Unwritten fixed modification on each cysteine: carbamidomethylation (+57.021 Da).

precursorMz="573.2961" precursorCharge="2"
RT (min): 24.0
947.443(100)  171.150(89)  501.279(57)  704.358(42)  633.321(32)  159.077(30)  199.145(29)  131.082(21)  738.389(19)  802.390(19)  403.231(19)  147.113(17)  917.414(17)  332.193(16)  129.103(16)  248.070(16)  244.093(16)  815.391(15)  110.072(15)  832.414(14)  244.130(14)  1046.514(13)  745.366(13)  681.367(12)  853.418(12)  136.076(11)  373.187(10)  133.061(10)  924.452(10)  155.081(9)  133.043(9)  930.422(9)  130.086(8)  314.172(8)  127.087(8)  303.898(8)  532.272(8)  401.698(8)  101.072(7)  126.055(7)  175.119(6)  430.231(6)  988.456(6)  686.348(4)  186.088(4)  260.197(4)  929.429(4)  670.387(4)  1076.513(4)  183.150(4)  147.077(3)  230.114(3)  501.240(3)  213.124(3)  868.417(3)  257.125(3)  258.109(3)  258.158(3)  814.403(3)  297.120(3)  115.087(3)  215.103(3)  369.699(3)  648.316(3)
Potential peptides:
* VVDQATEAGQK (almost certain)
PTMs: none | Formula: C47H80N14O19 | Share of listed intensity explained: 55%
Assignments: immonium Q at 101.072; y1-H2O at 129.103; y1-NH3 at 130.086; y1 at 147.113; a2 at 171.150; GQ internal at 186.088; b2 at 199.145; VD internal at 215.103; DQ internal at 244.093; AGQ internal at 257.125; EAG internal at 258.109; b3 at 314.172; y3 at 332.193; y4 at 403.231; y5 at 532.272; y6 at 633.321; y7-H2O at 686.348; y7 at 704.358; b8 at 814.403; y8-NH3 at 815.391; y8 at 832.414; y9-H2O at 929.429; y9-NH3 at 930.422; y9 at 947.443; y10 at 1046.514

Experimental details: The sample was taken from Homo sapiens. Fragmentation | HCD.